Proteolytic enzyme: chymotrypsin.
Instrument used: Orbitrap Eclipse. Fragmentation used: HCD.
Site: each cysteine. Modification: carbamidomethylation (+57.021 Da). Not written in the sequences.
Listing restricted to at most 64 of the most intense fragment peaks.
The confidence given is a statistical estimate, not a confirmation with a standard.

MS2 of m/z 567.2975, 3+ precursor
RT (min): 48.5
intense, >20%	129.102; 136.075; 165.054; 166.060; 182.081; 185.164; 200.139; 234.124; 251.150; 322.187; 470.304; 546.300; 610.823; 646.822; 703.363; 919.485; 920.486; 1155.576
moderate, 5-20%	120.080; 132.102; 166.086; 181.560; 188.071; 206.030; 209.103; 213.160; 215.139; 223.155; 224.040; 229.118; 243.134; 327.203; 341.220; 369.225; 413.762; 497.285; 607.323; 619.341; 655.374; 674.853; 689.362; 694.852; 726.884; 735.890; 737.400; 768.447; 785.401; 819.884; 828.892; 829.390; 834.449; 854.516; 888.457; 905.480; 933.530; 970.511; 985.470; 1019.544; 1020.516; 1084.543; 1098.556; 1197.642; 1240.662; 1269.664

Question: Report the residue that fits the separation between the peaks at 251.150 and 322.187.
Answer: A difference of 71.037 is observed; it matches alanine (A), residue mass 71.037.

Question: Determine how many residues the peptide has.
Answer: The peptide is 15 residues long.

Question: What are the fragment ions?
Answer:
182.081 → y1 +Y
251.150 → b2 +IH
322.187 → b3 +A
546.300 → b10^2
610.823 → b11^2 +E
674.853 → b12^2 +Q
703.363 → b13^2 +G
694.852 → b13-NH3^2
223.155 → a2
136.075 → imm(Y)

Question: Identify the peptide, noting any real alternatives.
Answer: IHAVETRGINEQGLY (99%)